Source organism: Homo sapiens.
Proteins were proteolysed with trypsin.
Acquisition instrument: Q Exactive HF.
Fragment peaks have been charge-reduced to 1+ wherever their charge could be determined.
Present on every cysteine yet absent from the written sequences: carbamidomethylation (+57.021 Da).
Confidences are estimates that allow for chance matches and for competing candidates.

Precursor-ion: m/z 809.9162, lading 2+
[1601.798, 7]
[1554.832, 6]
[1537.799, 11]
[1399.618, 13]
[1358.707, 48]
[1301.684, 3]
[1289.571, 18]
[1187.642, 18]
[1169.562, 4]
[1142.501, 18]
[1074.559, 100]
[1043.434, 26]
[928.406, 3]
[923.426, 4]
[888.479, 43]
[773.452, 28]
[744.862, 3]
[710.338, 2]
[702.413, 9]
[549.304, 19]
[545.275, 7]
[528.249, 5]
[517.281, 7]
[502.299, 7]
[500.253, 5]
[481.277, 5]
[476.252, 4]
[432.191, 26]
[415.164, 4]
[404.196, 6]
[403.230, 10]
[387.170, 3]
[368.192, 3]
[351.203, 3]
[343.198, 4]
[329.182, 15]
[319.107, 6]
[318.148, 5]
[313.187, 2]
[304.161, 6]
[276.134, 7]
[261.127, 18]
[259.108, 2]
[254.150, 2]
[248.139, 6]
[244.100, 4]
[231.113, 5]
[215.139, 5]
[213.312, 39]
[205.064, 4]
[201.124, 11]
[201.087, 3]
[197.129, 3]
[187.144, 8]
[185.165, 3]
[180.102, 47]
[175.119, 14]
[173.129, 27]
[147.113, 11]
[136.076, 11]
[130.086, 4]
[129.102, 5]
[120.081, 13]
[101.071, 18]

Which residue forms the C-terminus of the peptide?
That is arginine (R).

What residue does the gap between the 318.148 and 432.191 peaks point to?
The observed gap, 114.043, agrees with the residue mass of asparagine (N), 114.043.

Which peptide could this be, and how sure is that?
IM[+15.9949]GNIWDASLVVER
ID confidence: almost certain

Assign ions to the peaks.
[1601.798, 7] [?]
[1554.832, 6] [?]
[1537.799, 11] [?]
[1399.618, 13] [?]
[1358.707, 48] [y12]
[1301.684, 3] [y11]
[1289.571, 18] [?]
[1187.642, 18] [y10]
[1169.562, 4] [?]
[1142.501, 18] [?]
[1074.559, 100] [y9]
[1043.434, 26] [?]
[928.406, 3] [?]
[923.426, 4] [?]
[888.479, 43] [y8]
[773.452, 28] [y7]
[744.862, 3] [y13-NH3^2]
[710.338, 2] [?]
[702.413, 9] [y6]
[549.304, 19] [?]
[545.275, 7] [b5]
[528.249, 5] [b5-NH3]
[517.281, 7] [a5]
[502.299, 7] [y4]
[500.253, 5] [?]
[481.277, 5] [b5-CH4SO]
[476.252, 4] [?]
[432.191, 26] [b4]
[415.164, 4] [b4-NH3]
[404.196, 6] [a4]
[403.230, 10] [y3]
[387.170, 3] [?]
[368.192, 3] [b4-CH4SO]
[351.203, 3] [?]
[343.198, 4] [?]
[329.182, 15] [?]
[319.107, 6] [int(M[+15.9949]GN)]
[318.148, 5] [b3]
[313.187, 2] [?]
[304.161, 6] [y2]
[276.134, 7] [?]
[261.127, 18] [b2]
[259.108, 2] [?]
[254.150, 2] [b3-CH4SO]
[248.139, 6] [?]
[244.100, 4] [?]
[231.113, 5] [?]
[215.139, 5] [?]
[213.312, 39] [?]
[205.064, 4] [int(M[+15.9949]G)]
[201.124, 11] [int(SL)]
[201.087, 3] [?]
[197.129, 3] [b2-CH4SO]
[187.144, 8] [?]
[185.165, 3] [?]
[180.102, 47] [?]
[175.119, 14] [y1]
[173.129, 27] [int(SL-CO)]
[147.113, 11] [?]
[136.076, 11] [?]
[130.086, 4] [?]
[129.102, 5] [?]
[120.081, 13] [?]
[101.071, 18] [?]